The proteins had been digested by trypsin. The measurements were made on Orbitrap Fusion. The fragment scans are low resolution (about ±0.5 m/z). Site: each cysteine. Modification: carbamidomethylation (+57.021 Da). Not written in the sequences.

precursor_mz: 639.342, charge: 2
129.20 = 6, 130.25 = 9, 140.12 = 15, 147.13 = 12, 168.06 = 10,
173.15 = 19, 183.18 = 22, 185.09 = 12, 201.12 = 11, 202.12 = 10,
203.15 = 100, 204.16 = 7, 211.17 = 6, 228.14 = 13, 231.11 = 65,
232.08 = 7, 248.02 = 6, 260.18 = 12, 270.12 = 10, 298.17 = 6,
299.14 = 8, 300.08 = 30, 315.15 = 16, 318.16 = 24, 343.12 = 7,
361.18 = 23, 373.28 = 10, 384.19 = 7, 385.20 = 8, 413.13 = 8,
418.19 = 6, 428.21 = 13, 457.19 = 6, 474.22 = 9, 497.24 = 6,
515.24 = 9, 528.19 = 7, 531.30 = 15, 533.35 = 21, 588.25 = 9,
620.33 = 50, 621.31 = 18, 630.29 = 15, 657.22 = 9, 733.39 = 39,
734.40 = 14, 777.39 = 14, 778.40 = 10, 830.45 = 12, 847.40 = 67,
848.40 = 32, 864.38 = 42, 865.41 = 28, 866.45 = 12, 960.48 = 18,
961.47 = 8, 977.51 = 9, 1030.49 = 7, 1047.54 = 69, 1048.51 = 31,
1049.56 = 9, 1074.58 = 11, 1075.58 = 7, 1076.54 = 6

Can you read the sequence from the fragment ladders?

For precursor m/z 639.342 and charge 2+: neutral mass 1276.669 Da.

y series, C-terminal residue first, counted from water plus a proton (19.018):
y1 147.13: +128.11 = K/Q
y2 260.18: +113.05 = L/I
y3 373.28: +113.10 = L/I
y4 533.35: +160.07 = C(+57.02)
y5 620.33: +86.98 = S
y6 733.39: +113.06 = L/I
y7 847.40: +114.01 = N
y8 960.48: +113.08 = L/I
y9 1047.54: +87.06 = S
Subtracting the last y ion from MH+: 230.14 = a gap that fits D + D, or E + T, or M + V (order open)

b ladder, read from the N-terminal end, beginning with a proton (1.007):
b2 231.11: +230.10 = a gap that fits D + D, or E + T, or M + V (order open)
b3 318.16: +87.05 = S

Partial sequence: (230.10 Da)SLNLSCLL(K/Q). L = Leu or Ile.

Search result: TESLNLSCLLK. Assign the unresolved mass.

- TE: calculated 230.090, observed 230.10
Whole peptide: calculated 1276.670 Da, measured 1276.669.

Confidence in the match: 0.99
Fragment assignments:
129.20 → y1-H2O
147.13 → y1
203.15 → a2
231.11 → b2
260.18 → y2
300.08 → b3-H2O
318.16 → b3
373.28 → y3
413.13 → b4-H2O
515.24 → y4-H2O
528.19 → b5-NH3
533.35 → y4
620.33 → y5
621.31 → y5 M+1
733.39 → y6
734.40 → y6 M+1
830.45 → y7-NH3
847.40 → y7
848.40 → y7 M+1
960.48 → y8
961.47 → y8 M+1
1030.49 → y9-NH3
1047.54 → y9
1048.51 → y9 M+1